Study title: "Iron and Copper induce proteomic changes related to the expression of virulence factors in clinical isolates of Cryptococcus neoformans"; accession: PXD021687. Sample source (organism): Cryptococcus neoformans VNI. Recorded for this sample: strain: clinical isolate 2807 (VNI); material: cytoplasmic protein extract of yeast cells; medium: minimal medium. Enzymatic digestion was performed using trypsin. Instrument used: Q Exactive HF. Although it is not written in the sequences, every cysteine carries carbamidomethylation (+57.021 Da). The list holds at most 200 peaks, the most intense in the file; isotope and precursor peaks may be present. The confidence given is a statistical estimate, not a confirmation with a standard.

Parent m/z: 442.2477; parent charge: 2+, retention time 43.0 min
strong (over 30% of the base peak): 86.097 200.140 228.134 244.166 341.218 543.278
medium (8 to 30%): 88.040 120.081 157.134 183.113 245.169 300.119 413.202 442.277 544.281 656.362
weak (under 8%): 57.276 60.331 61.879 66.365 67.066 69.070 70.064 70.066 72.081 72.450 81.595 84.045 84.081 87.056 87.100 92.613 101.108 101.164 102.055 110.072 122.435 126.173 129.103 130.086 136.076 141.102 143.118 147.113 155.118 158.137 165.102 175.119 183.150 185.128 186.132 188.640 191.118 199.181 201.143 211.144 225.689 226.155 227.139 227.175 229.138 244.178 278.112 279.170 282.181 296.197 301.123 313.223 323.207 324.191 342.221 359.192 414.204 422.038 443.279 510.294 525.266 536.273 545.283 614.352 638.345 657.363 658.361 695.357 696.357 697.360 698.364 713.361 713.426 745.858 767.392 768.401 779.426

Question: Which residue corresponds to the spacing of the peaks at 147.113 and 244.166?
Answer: The gap is 97.053, which matches proline (P), residue mass 97.053.

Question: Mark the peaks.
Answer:
147.113,y1 +K
244.166,y2 +P
359.192,y3 +D
543.278,y5 +PS
656.362,y6 +I
228.134,b2 +NL
341.218,b3 +I
129.103,y1-H2O
130.086,y1-NH3
226.155,y2-H2O
227.139,y2-NH3
525.266,y5-H2O
638.345,y6-H2O
323.207,b3-H2O
324.191,b3-NH3
87.056,a1
200.140,a2
313.223,a3
183.150,int. IP-CO
199.181,int. LI-CO
211.144,int. IP
227.175,int. LI
300.119,int. PSD
413.202,int. IPSD
70.066,immonium P
84.081,immonium K-NH3
86.097,immonium L/I
88.040,immonium D
101.108,immonium K
87.100,immonium L/I isotope
201.143,a2 isotope
229.138,b2 isotope
245.169,y2 isotope
301.123,int. PSD isotope
342.221,b3 isotope
414.204,int. IPSD isotope
544.281,y5 isotope
545.283,y5 2nd isotope
657.363,y6 isotope
658.361,y6 2nd isotope

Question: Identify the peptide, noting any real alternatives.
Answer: NLIPSDPK
Probability correct: 0.99